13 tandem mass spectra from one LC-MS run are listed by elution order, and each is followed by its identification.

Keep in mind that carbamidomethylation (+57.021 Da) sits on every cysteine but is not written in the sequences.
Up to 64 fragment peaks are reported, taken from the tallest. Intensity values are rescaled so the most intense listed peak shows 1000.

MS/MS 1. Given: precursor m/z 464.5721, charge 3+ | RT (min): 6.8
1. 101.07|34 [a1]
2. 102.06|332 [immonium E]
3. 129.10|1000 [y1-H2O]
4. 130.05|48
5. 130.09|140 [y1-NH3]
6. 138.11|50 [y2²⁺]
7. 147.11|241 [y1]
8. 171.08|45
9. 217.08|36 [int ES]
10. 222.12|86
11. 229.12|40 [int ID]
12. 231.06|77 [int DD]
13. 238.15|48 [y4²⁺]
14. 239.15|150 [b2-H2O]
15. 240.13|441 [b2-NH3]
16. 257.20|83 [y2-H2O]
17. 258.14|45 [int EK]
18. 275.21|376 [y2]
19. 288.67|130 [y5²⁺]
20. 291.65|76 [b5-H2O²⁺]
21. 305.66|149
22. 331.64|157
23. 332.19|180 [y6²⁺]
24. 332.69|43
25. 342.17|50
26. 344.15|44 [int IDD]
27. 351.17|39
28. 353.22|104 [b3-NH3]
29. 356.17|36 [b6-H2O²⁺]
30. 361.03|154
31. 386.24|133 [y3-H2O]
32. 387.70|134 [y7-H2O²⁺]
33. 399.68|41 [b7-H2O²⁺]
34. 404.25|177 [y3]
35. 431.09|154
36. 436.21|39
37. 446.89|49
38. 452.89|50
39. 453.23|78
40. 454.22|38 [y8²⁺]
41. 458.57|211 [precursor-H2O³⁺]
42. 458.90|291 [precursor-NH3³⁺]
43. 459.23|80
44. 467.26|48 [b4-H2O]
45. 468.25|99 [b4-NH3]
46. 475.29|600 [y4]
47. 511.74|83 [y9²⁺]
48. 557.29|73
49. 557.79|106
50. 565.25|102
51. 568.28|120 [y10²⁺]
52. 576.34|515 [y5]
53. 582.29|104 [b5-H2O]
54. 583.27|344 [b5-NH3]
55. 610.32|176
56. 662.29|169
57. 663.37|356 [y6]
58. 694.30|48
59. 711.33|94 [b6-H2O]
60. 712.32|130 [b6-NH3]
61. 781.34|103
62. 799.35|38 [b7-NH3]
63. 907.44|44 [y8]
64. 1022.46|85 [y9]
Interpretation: QKIDDESTAEKK
Confidence: 99%
PTMs: none
Chemical formula: C57H98N16O24
Error: +0.3 ppm
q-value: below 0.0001

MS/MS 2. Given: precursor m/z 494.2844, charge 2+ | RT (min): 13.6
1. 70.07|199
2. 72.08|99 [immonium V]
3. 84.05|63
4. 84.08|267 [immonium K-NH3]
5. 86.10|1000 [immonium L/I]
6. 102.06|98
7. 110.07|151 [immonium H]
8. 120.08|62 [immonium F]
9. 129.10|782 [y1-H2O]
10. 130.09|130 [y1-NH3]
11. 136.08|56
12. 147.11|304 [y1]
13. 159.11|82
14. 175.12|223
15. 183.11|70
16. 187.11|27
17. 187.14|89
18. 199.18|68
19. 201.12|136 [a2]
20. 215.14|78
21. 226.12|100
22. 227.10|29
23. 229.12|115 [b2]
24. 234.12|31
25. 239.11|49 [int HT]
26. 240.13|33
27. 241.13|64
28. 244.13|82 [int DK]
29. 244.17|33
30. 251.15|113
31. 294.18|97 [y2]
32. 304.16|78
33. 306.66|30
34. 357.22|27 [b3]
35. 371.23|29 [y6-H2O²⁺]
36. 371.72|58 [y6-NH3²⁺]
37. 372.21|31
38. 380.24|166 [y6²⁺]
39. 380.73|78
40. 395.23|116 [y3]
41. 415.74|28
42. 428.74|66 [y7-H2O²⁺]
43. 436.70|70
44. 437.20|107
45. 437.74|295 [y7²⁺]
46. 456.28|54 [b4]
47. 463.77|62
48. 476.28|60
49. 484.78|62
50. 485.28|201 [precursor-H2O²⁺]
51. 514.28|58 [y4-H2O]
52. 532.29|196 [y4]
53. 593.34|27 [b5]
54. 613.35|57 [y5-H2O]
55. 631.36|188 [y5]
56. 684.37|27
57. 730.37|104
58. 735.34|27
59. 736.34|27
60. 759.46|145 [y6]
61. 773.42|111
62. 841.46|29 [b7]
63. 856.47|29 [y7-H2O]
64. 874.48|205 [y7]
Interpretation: IDKVHTFK
Confidence: 99%
PTMs: none
Chemical formula: C46H74N12O12
Error: -0.7 ppm
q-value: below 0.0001

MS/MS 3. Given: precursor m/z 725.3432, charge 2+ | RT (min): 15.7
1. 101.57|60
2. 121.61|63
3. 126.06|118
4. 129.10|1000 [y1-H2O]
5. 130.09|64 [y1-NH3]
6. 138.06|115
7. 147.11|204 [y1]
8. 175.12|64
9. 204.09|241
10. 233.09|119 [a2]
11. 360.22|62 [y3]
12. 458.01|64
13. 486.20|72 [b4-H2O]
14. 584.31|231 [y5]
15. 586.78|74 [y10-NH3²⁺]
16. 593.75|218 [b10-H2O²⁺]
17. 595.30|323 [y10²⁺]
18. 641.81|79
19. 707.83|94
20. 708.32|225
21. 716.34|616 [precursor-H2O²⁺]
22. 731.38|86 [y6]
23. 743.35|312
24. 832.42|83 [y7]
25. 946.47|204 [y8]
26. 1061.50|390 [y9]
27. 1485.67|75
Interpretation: EMKDNTFSHNVK
Confidence: 99%
PTMs: none
Chemical formula: C61H96N18O21S
Error: +0.0 ppm
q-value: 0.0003

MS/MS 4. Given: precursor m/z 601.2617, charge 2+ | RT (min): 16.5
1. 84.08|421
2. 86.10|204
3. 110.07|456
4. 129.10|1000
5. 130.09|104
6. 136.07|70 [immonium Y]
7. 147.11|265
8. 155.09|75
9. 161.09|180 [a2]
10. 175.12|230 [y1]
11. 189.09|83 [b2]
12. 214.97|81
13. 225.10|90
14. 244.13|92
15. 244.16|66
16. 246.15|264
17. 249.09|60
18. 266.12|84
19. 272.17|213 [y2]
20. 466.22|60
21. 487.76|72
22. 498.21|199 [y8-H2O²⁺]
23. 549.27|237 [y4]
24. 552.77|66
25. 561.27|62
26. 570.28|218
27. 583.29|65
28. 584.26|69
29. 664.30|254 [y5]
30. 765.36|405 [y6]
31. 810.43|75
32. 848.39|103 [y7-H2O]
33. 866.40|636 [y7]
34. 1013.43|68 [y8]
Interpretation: TSM(ox)TTDYNPR
Confidence: 99%
PTMs: oxidation on M3
Chemical formula: C48H76N14O20S
Error: +0.6 ppm
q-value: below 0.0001

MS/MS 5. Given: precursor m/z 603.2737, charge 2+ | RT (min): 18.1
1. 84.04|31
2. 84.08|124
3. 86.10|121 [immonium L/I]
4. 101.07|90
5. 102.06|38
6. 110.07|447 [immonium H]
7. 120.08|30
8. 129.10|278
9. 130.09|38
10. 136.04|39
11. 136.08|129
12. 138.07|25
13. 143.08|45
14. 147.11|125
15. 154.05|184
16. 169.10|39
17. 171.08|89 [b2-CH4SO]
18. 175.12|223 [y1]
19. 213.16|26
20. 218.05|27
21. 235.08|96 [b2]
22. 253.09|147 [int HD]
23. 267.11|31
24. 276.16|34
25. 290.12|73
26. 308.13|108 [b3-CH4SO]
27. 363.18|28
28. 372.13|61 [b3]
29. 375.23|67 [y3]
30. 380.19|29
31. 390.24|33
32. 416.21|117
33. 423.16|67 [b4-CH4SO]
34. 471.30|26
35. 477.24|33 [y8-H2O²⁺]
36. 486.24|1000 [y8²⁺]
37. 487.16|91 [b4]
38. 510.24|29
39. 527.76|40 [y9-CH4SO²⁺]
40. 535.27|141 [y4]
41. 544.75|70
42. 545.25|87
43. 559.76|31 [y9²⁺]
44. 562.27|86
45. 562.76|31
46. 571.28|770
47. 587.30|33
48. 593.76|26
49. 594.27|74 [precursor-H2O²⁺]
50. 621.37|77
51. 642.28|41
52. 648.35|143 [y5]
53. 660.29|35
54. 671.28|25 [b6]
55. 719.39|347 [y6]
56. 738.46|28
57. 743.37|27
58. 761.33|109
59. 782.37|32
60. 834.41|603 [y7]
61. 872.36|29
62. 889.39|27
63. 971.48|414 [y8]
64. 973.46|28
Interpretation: SM(ox)HDALCTVR
Confidence: 99%
PTMs: oxidation on M2
Chemical formula: C47H80N16O17S2
Error: -0.0 ppm
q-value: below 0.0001

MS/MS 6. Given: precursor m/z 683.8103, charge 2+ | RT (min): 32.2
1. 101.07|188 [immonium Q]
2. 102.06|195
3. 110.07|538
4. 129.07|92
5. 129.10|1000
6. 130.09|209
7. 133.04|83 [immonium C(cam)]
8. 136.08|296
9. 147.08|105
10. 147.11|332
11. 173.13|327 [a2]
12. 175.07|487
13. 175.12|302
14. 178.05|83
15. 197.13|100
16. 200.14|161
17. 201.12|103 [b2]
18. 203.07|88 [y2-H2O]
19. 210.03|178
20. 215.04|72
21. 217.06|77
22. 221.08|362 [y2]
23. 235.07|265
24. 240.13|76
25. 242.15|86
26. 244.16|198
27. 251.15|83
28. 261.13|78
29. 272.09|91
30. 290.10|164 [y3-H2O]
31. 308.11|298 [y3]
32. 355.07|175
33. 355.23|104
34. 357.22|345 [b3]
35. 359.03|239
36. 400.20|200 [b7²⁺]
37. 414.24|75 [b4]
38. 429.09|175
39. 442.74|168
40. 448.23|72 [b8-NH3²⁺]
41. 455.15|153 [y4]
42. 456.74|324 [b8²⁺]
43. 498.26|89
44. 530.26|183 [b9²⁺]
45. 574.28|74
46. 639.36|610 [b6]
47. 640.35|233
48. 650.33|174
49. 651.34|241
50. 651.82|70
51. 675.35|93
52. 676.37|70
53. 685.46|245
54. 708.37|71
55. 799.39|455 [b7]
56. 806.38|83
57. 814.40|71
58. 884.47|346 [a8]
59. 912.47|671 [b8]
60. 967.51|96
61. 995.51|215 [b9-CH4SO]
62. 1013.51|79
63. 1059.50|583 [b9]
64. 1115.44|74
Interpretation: SLRGPQCLM(ox)SSD
Confidence: 99%
PTMs: oxidation on M9
Chemical formula: C53H91N17O21S2
Error: +3.2 ppm
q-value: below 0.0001

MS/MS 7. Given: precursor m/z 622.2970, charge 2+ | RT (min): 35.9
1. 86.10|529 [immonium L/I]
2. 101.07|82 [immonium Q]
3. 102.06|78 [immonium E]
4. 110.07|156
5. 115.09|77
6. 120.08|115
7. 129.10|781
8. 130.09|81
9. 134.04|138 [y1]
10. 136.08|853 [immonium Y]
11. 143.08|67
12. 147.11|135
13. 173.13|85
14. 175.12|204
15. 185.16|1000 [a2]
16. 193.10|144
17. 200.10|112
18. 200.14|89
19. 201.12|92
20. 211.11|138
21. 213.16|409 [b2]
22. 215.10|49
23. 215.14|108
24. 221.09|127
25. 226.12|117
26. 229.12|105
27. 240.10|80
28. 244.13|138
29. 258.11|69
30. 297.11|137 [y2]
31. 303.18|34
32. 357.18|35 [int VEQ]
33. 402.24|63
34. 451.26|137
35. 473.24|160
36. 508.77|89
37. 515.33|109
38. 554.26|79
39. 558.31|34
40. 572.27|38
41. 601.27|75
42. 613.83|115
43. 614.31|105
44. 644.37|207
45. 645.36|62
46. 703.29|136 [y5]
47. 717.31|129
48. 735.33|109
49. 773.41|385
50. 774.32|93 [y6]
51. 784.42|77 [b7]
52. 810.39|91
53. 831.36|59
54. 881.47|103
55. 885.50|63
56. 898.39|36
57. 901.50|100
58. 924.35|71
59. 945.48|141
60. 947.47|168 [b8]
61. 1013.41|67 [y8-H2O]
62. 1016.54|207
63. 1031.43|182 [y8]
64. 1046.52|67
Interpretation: LVEQAKDYYD
Confidence: 99%
PTMs: none
Chemical formula: C56H82N12O20
Error: +2.1 ppm
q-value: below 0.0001

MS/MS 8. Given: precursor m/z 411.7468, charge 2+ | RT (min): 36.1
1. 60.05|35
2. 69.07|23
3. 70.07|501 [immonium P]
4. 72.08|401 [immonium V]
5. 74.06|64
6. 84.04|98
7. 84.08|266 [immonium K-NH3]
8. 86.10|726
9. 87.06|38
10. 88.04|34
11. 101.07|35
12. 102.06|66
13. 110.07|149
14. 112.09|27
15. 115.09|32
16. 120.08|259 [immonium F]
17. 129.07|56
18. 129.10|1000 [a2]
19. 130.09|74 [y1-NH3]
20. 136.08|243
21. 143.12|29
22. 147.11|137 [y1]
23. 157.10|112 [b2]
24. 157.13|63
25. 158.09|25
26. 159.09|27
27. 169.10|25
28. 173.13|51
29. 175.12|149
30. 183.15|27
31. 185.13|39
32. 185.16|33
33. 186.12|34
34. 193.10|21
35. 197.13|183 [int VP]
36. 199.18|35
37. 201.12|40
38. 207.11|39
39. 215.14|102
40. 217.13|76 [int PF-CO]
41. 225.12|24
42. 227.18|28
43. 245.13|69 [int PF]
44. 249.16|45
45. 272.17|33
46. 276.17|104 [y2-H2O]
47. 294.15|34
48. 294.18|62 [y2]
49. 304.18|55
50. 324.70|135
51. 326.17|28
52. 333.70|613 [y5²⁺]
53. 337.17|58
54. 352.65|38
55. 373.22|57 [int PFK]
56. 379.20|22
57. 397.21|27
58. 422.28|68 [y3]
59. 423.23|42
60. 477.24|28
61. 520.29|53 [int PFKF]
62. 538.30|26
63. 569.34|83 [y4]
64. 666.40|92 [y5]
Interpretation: GVPFKFK
Confidence: 98%
PTMs: none
Chemical formula: C42H63N9O8
Error: -1.1 ppm
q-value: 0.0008

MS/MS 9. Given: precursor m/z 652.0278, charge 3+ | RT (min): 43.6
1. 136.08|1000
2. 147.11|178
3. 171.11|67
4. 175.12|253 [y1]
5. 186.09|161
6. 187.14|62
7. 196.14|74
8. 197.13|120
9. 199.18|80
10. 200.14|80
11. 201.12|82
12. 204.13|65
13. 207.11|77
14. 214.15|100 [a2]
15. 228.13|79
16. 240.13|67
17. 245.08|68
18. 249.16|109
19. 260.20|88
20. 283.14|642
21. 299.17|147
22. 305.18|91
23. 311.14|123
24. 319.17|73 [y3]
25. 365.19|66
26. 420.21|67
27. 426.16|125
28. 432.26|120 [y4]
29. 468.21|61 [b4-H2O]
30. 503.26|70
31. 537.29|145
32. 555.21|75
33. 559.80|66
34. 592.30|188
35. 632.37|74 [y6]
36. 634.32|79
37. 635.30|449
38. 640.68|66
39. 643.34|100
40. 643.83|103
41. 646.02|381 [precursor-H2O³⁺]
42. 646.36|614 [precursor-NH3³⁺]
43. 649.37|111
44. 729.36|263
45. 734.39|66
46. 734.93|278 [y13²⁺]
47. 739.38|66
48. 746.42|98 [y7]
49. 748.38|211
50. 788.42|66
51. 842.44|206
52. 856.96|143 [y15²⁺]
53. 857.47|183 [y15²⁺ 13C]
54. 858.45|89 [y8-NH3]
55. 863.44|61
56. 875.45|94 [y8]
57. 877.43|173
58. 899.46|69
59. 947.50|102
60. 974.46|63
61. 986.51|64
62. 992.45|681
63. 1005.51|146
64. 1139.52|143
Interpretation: QLEDKRPIVENSLLSGR
Confidence: 99%
PTMs: none
Chemical formula: C83H144N26O28
Error: -1.4 ppm
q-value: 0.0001

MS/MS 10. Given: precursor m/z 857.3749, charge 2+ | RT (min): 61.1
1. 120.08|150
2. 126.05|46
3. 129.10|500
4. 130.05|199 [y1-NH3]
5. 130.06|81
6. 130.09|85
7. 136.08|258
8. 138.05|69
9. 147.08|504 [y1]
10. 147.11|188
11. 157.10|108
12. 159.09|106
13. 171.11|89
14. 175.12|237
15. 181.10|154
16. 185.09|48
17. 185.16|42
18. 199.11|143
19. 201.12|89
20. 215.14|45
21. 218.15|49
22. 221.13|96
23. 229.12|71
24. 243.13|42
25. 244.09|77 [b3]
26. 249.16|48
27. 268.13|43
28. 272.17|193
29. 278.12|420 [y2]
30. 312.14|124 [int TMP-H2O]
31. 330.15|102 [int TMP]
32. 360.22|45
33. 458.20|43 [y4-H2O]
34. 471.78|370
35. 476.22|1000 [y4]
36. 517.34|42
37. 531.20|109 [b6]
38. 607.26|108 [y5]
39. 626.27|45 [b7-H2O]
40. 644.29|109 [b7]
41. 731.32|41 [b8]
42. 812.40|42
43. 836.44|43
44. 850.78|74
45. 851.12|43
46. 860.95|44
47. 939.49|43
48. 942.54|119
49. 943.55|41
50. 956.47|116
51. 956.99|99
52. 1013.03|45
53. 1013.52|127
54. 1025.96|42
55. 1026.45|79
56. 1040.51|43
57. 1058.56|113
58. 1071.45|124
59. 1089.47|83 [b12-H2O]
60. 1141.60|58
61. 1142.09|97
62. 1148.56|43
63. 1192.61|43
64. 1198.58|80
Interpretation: AGDATDISSSTTMPTMQ
Confidence: 90%
PTMs: none
Chemical formula: C67H112N18O30S2
Error: +7.0 ppm
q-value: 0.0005

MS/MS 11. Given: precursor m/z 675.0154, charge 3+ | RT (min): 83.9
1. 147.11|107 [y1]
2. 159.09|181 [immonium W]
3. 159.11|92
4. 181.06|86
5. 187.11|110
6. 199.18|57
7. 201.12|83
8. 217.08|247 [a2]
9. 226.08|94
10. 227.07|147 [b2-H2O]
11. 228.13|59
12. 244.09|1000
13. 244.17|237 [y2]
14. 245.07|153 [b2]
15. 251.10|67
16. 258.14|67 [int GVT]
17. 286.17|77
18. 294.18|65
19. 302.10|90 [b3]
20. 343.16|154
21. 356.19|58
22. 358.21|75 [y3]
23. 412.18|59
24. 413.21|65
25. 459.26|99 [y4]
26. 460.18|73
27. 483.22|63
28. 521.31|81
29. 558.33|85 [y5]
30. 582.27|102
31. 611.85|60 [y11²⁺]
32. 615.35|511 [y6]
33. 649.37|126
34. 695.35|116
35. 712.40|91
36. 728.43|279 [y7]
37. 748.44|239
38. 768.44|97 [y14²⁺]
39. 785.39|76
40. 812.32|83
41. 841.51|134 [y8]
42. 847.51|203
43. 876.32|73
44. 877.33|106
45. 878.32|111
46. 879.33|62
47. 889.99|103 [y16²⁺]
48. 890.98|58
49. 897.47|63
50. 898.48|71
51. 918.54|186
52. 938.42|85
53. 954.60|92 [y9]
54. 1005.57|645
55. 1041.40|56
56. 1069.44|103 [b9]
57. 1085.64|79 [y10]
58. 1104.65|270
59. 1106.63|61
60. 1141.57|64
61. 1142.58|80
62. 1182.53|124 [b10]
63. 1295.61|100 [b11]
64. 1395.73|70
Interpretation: DEGWLAEHMLILGVTNPK
Confidence: 99%
PTMs: none
Chemical formula: C91H143N23O27S
Error: -0.0 ppm
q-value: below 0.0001

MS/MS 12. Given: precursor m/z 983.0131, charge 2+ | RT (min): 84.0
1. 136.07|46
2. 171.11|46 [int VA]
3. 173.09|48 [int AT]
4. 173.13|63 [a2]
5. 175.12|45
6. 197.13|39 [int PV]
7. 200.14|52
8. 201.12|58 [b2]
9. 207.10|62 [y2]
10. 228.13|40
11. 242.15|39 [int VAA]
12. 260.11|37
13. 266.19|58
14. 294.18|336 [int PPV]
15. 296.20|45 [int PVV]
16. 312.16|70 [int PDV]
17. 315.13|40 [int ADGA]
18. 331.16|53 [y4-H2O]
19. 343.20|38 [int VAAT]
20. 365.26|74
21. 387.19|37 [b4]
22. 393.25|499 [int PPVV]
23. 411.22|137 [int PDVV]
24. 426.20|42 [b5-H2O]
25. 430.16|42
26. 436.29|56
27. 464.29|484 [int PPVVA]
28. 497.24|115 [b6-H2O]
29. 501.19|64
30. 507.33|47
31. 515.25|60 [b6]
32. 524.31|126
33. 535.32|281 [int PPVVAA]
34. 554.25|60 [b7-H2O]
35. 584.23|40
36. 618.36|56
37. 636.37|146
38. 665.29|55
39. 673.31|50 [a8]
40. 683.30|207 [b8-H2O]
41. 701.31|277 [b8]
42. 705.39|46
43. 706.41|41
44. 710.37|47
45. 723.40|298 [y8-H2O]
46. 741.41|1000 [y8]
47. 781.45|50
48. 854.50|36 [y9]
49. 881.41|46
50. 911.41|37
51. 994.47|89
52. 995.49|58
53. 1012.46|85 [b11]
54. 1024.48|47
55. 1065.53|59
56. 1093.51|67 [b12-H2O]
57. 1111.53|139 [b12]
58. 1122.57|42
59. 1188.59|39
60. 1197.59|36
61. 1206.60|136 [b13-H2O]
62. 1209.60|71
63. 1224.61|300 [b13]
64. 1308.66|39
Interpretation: TVADGAGEPDVVIPPVVAATS
Confidence: 90%
PTMs: none
Chemical formula: C86H141N21O31
Error: +0.7 ppm
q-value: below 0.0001

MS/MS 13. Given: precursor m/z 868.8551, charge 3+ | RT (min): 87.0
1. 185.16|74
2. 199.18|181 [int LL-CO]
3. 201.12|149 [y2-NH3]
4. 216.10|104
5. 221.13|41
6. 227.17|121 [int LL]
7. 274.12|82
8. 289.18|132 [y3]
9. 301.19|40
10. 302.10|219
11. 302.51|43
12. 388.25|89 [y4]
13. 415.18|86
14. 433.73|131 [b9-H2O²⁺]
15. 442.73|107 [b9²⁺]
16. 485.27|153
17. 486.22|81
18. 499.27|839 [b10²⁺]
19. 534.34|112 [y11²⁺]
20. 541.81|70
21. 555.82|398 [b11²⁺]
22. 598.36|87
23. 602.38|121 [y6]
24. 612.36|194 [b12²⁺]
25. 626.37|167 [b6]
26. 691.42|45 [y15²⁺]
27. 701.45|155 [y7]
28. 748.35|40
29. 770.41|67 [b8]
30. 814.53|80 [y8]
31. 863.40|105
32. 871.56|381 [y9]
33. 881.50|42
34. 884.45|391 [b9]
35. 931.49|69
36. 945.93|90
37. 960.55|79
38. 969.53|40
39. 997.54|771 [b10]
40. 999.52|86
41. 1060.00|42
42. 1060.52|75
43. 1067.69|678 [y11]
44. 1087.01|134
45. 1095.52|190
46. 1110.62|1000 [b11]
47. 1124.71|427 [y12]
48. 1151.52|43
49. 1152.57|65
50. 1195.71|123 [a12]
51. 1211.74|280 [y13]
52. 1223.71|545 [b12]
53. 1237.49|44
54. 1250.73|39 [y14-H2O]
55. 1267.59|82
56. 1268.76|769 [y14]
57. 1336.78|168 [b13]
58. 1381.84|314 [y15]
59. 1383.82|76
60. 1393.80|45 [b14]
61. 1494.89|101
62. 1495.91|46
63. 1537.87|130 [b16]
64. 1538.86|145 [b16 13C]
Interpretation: RAEVGIGSNLLILGSGPVGLVTLVAAK
Confidence: 99%
PTMs: none
Chemical formula: C117H206N32O34
Error: +2.3 ppm
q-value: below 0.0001

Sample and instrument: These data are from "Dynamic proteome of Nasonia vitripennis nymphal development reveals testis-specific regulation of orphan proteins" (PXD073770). Sample species: Nasonia vitripennis. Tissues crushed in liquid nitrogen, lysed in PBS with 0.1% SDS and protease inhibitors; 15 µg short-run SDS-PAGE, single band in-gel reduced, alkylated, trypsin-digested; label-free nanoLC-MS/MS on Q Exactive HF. Protease for the digest: trypsin. These spectra were measured on Q Exactive HF.